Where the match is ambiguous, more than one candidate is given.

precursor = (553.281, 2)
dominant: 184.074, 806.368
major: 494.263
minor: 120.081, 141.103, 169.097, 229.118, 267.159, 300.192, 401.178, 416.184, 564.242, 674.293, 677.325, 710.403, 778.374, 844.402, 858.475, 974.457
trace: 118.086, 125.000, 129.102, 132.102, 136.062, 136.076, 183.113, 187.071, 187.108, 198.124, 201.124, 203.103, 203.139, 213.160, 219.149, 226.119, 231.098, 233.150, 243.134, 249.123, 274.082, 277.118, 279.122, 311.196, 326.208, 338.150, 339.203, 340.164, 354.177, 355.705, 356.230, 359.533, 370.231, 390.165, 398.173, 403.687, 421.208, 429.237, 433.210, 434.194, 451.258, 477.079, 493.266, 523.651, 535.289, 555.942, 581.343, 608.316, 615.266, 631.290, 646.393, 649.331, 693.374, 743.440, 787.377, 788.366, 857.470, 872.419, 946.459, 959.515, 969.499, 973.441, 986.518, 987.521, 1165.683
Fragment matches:
132.102: y(1)
203.139: y(2)
300.192: y(3)
429.237: y(4)
401.178: b(3)
564.242: b(4)
677.325: b(5)
806.368: b(6)
403.687: b(6)++
974.457: b(8)
649.331: a(5)
778.374: a(6)
946.459: a(8)
136.076: Imm-Y
Sequences that fit:
- REDYIEPAL (prob. 0.99)
PTMs: none
Formula: C49H76N12O17
Theoretical neutral mass: 1104.5451 Da
Intensity explained: 41%
Cleavages seen: 6 of 8
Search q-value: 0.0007
Species: Homo sapiens
Precursor neutral mass: 1104.547 Da
Residues whose order the peaks leave open: R1-D3

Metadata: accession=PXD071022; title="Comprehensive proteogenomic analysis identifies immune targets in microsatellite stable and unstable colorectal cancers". The material is from Homo sapiens. Conditions of this sample: material: primary tumor tissue (colon); clinical group: colorectal adenocarcinoma; extract: HLA class I peptides (W6/32 immunoprecipitation). Peptides analyzed as is, no protease digest. Spectrometer: Orbitrap Ascend.